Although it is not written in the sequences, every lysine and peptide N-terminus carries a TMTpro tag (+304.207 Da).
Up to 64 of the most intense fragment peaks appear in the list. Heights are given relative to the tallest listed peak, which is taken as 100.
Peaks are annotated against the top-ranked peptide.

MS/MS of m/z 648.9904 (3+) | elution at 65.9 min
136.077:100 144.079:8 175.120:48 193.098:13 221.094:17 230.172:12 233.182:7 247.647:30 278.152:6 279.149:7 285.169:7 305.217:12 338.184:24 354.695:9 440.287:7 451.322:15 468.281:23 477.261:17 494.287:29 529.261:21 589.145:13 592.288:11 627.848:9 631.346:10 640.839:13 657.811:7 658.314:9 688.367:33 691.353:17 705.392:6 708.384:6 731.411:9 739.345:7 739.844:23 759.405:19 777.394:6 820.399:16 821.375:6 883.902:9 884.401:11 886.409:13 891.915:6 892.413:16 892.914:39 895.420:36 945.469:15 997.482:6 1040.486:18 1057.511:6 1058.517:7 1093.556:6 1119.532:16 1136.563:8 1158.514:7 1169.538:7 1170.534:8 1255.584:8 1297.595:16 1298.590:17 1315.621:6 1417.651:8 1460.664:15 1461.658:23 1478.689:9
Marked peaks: 136.077 Y immonium, 175.120 y1, 688.367 b3, 247.647 y3++, 494.287 y3, 338.184 y2, 468.281 b1, 1461.658 y12-NH3 13C, 529.261 y8++, 759.405 b4, 1040.486 y8-NH3, 1298.590 y11-NH3 13C, 221.094 int. YG, 477.261 y3-NH3, 691.353 y5-NH3, 820.399 y6-NH3, 1297.595 y11-NH3, 1460.664 y12-NH3, 945.469 b6, 193.098 int. YG-CO, 305.217 cleaved tag, 592.288 y4-NH3, 631.346 b2, 658.314 y11++ 13C, 731.411 a4, 354.695 y5++, 1170.534 y9-NH3 13C, 440.287 a1, 1058.517 y8 13C, 739.345 y12++, 657.811 y11++, 1169.538 y9-NH3, 1057.511 y8, 708.384 y5
Potential peptides:
1. YYGAEGYEVDRYR | 99%
Elemental formula: C82[13C]7H126N20[15N]2O27; Explained intensity: 65%; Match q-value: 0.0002; Source protein: ATP-binding cassette sub-family B member 6 (Abcb6, Q9DC29); Species: Mus musculus; Measured neutral mass: 1943.949 Da; Residues the ladder does not order: Y7-E8, V9-D10

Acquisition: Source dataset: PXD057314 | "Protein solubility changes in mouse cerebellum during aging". The specimen is from Mus musculus. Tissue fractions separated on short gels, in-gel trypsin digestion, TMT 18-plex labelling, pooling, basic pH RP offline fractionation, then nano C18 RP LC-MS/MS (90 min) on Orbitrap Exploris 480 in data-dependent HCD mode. Recorded for this sample: run type: fraction series; material: cerebellum; fraction: 54. Digest: trypsin. Data were collected with HCD fragmentation on Orbitrap Exploris 480.